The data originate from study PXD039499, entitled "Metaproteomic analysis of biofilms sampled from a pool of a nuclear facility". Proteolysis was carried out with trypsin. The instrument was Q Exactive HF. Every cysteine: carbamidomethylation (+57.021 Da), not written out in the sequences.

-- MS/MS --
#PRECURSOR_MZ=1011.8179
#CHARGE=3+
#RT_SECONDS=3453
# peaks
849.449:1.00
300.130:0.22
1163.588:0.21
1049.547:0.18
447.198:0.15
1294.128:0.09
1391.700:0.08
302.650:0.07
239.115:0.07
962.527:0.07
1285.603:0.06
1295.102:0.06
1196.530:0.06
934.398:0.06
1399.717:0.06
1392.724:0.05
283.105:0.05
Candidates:
#1 NANFPLNDDGHNAYVDLNSIPFSTIER (very likely)
PTMs: none; Formula: C133H197N37O45; Calculated mass: 3032.4264 Da; Precursor error: +1.8 ppm; Bonds covered: 7 of 26; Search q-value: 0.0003; Observed mass: 3032.432 Da; Stretches of unproven order: N1-N3, P5-V15, D16-L17, P21-R27
Explained peaks: 283.105 b3-NH3+; 300.130 b3+; 447.198 b4+; 849.449 y7+; 962.527 y8+; 1049.547 y9+; 1163.588 y10+; 1285.603 y23-NH3++; 1294.128 y23++; 1391.700 y12+